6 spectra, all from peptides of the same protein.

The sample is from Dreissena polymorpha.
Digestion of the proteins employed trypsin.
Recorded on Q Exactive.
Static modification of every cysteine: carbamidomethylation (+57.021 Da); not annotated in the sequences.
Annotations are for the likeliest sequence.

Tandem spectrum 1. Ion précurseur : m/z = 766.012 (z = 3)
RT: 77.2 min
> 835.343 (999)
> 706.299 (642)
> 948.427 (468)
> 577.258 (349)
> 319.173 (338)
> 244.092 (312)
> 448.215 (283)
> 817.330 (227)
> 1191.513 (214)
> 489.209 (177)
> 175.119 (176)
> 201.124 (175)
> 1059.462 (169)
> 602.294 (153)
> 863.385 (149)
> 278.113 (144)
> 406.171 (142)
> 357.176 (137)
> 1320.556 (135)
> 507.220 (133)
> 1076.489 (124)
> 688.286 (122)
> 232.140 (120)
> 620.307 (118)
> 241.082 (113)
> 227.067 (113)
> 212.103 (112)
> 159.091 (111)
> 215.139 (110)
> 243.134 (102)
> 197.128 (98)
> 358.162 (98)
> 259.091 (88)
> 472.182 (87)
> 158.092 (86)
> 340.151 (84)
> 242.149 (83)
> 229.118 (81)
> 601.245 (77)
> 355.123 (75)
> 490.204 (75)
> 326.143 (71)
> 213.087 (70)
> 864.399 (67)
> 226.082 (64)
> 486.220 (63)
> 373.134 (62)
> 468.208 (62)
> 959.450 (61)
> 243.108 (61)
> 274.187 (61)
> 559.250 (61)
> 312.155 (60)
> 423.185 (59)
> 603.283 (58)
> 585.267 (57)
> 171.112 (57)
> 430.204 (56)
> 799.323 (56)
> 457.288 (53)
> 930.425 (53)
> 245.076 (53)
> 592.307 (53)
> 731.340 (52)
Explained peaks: 175.119 -> y1; 232.140 -> y2; 319.173 -> y3; 448.215 -> y4; 577.258 -> y5; 706.299 -> y6; 835.343 -> y7; 948.427 -> y8; 1076.489 -> y9; 1191.513 -> y10; 1320.556 -> y11; 278.113 -> b2; 406.171 -> b3; 507.220 -> b4; 620.307 -> b5; 863.385 -> b7; 158.092 -> y1-NH3; 430.204 -> y4-H2O; 559.250 -> y5-H2O; 688.286 -> y6-H2O; 817.330 -> y7-H2O; 930.425 -> y8-H2O; 1059.462 -> y9-NH3; 489.209 -> b4-H2O; 602.294 -> b5-H2O; 603.283 -> b5-NH3; 731.340 -> b6-NH3; 959.450 -> b8-NH3; 592.307 -> a5; 197.128 -> int. TI-H2O; 201.124 -> int. DL-CO; 215.139 -> int. TI; 227.067 -> int. ED-H2O; 229.118 -> int. DL; 241.082 -> int. EE-H2O; 242.149 -> int. IQ; 243.108 -> int. NQ; 243.134 -> int. LE; 244.092 -> int. QD; 245.076 -> int. ED; 259.091 -> int. EE; 340.151 -> int. DLE-H2O; 355.123 -> int. EDQ-H2O; 357.176 -> int. IQD; 358.162 -> int. DLE; 373.134 -> int. EDQ; 486.220 -> int. QDLE
Hits:
- YNQTIQDLEDQLEEEESGR | 99%

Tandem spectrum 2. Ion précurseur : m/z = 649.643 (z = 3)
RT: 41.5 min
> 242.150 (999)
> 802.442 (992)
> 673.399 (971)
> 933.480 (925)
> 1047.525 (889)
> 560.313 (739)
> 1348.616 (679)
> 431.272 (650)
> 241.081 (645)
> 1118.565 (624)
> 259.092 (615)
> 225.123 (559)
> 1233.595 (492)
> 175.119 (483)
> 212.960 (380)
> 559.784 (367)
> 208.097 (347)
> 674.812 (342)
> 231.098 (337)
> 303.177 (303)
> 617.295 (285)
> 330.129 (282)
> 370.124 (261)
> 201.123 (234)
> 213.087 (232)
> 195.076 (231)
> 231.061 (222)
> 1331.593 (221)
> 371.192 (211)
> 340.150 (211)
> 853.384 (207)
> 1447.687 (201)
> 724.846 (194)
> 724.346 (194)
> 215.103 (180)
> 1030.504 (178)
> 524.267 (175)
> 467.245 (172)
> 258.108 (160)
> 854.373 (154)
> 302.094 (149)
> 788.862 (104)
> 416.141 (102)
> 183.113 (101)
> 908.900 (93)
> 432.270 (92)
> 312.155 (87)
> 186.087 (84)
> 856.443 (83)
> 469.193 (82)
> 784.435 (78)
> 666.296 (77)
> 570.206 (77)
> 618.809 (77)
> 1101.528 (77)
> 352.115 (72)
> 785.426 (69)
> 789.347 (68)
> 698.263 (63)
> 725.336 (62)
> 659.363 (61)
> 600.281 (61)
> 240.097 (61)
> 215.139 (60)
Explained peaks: 175.119 -> y1; 303.177 -> y2; 431.272 -> y3; 560.313 -> y4; 673.399 -> y5; 802.442 -> y6; 933.480 -> y7; 467.245 -> y7++; 1047.525 -> y8; 524.267 -> y8++; 1118.565 -> y9; 559.784 -> y9++; 1233.595 -> y10; 617.295 -> y10++; 1348.616 -> y11; 674.812 -> y11++; 1447.687 -> y12; 724.346 -> y12++; 788.862 -> y13++; 853.384 -> y14++; 242.150 -> b2; 371.192 -> b3; 784.435 -> y6-H2O; 1030.504 -> y8-NH3; 1101.528 -> y9-NH3; 1331.593 -> y11-NH3; 666.296 -> y11-NH3++; 908.900 -> y15-NH3++; 225.123 -> b2-NH3; 186.087 -> int. AN; 215.103 -> int. VD; 231.061 -> int. DD; 231.098 -> int. EE-CO; 240.097 -> int. QE-H2O; 241.081 -> int. EE-H2O; 258.108 -> int. QE; 259.092 -> int. EE; 330.129 -> int. VDD; 416.141 -> int. DDAN; 724.846 -> y12++ isotope
Hits:
- LQEEVDDANMELEKQR | 99%

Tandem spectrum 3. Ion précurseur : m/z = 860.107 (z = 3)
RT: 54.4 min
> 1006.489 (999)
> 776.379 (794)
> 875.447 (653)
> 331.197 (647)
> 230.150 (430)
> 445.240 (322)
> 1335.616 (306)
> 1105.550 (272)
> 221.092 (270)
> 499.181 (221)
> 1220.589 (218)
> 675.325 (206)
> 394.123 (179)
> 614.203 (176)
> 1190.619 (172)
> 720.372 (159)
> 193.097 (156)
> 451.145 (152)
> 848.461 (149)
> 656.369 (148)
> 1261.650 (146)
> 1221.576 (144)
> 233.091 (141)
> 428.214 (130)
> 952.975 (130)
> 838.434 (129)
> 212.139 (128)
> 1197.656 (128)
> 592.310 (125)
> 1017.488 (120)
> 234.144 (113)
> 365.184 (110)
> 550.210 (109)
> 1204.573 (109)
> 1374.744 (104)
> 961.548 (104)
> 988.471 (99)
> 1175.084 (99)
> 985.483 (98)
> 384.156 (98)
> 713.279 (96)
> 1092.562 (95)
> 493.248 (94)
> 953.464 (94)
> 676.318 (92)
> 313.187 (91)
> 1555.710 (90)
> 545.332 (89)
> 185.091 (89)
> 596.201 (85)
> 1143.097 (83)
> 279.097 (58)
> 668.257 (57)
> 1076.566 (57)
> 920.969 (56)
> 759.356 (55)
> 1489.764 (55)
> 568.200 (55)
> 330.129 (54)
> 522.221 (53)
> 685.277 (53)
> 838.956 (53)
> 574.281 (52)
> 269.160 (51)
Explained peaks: 365.184 -> y3; 493.248 -> y4; 592.310 -> y5; 720.372 -> y6; 848.461 -> y7; 961.548 -> y8; 1076.566 -> y9; 1190.619 -> y10; 1261.650 -> y11; 1374.744 -> y12; 1489.764 -> y13; 952.975 -> y17++; 1017.488 -> y18++; 1175.084 -> y21++; 230.150 -> b2; 331.197 -> b3; 545.332 -> b5; 1204.573 -> b11; 1197.656 -> y11-CH4SO; 212.139 -> b2-H2O; 313.187 -> b3-H2O; 656.369 -> b6-H2O; 920.969 -> b17-H2O++; 985.483 -> b18-NH3++; 330.129 -> int. EAE
Hits:
- TKTTLEAENTDLANDLKQVQM[Oxidation]AK | 99%
Probable second peptide in the scan: YGYDDVMVTTENPSK [z=2] - 221.092 -> b2; 234.144 -> y2; 384.156 -> b3; 445.240 -> y4; 499.181 -> b4; 574.281 -> y5; 675.325 -> y6; 713.279 -> b6; 776.379 -> y7; 875.447 -> y8; 1006.489 -> y9; 1105.550 -> y10; 1220.589 -> y11; 1335.616 -> y12

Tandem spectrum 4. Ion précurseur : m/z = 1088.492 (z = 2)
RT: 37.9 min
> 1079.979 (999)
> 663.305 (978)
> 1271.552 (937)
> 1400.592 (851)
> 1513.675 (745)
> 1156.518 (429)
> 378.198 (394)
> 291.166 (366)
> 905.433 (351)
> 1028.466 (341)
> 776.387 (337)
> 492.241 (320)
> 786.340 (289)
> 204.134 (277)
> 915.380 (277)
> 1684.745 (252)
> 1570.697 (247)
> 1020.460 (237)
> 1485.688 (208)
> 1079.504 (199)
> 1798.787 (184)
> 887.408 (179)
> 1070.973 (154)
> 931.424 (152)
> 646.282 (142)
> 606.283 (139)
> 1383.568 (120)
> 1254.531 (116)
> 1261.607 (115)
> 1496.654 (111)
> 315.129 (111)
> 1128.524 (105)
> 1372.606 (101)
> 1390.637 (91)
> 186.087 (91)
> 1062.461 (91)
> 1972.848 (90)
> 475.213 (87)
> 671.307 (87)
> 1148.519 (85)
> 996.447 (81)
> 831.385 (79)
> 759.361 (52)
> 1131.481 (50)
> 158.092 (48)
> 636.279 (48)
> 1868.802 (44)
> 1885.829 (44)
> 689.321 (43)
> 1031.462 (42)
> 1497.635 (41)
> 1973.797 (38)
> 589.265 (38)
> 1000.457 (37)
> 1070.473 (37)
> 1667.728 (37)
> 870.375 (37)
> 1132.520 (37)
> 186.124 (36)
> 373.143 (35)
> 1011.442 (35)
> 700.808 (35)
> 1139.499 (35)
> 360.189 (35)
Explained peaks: 204.134 -> y2; 291.166 -> y3; 378.198 -> y4; 492.241 -> y5; 606.283 -> y6; 663.305 -> y7; 776.387 -> y8; 905.433 -> y9; 1020.460 -> y10; 1148.519 -> y11; 1261.607 -> y12; 1390.637 -> y13; 831.385 -> y15++; 931.424 -> y17++; 1031.462 -> y19++; 186.087 -> b2; 315.129 -> b3; 671.307 -> b6; 786.340 -> b7; 915.380 -> b8; 1028.466 -> b9; 1156.518 -> b10; 1271.552 -> b11; 636.279 -> b11++; 1400.592 -> b12; 700.808 -> b12++; 1513.675 -> b13; 1570.697 -> b14; 1684.745 -> b15; 1798.787 -> b16; 1885.829 -> b17; 1972.848 -> b18; 186.124 -> y2-H2O; 360.189 -> y4-H2O; 475.213 -> y5-NH3; 589.265 -> y6-NH3; 646.282 -> y7-NH3; 759.361 -> y8-NH3; 1131.481 -> y11-NH3; 1011.442 -> b9-NH3; 1139.499 -> b10-NH3; 1254.531 -> b11-NH3; 1383.568 -> b12-NH3; 1496.654 -> b13-NH3; 1667.728 -> b15-NH3; 1868.802 -> b17-NH3; 158.092 -> a2; 1128.524 -> a10; 1372.606 -> a12; 1485.688 -> a13; 1079.979 -> p-NH3++; 373.143 -> int. GNNS
Hits:
- NAEAERDELQDEIGNNSSGK | 99%

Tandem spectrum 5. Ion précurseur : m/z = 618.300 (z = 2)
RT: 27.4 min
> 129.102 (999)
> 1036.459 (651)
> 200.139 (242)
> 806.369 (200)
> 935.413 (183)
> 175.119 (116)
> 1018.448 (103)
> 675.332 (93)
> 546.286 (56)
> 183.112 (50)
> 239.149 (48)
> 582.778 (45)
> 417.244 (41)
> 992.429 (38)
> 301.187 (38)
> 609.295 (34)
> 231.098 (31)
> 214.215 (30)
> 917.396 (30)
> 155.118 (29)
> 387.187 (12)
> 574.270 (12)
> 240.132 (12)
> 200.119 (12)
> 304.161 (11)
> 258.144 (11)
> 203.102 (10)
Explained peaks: 175.119 -> y1; 304.161 -> y2; 417.244 -> y3; 546.286 -> y4; 675.332 -> y5; 806.369 -> y6; 935.413 -> y7; 1036.459 -> y8; 582.778 -> y9++; 200.139 -> b2; 301.187 -> b3; 917.396 -> y7-H2O; 1018.448 -> y8-H2O; 574.270 -> y9-NH3++; 183.112 -> b2-NH3; 609.295 -> p-H2O++; 203.102 -> int. TE-CO; 231.098 -> int. TE
Hits:
- AKTEMEELER | 99%

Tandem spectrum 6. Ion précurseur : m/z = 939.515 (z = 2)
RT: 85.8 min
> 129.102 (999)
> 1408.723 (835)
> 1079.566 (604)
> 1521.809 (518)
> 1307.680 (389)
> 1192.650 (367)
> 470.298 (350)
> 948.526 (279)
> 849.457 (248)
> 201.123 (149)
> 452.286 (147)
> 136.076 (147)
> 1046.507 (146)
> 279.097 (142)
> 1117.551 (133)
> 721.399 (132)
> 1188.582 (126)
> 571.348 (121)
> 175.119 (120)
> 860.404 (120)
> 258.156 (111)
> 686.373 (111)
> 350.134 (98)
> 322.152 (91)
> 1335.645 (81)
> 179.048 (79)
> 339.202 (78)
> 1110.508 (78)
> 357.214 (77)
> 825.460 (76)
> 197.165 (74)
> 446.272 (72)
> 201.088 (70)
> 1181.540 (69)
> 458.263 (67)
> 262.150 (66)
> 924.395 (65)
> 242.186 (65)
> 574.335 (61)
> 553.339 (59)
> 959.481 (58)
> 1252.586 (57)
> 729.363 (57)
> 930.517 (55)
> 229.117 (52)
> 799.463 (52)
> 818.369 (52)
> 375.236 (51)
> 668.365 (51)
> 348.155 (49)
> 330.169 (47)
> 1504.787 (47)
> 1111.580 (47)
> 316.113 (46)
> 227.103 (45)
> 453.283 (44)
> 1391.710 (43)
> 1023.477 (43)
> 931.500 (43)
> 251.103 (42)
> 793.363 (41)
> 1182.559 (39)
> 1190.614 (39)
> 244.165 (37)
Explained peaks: 175.119 -> y1; 262.150 -> y2; 375.236 -> y3; 446.272 -> y4; 574.335 -> y5; 721.399 -> y6; 849.457 -> y7; 948.526 -> y8; 1079.566 -> y9; 1192.650 -> y10; 1307.680 -> y11; 1408.723 -> y12; 1521.809 -> y13; 825.460 -> y14++; 229.117 -> b2; 357.214 -> b3; 470.298 -> b4; 571.348 -> b5; 686.373 -> b6; 799.463 -> b7; 931.500 -> y8-NH3; 1391.710 -> y12-NH3; 1504.787 -> y13-NH3; 339.202 -> b3-H2O; 452.286 -> b4-H2O; 553.339 -> b5-H2O; 668.365 -> b6-H2O; 201.123 -> a2; 242.186 -> int. LK; 330.169 -> int. LTD; 458.263 -> int. KLTD
Hits:
- DLKLTDIMVQFQALSR | 99%

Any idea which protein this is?
Myosin motor domain-containing protein (DPMN_026642, A0A9D4RDQ0).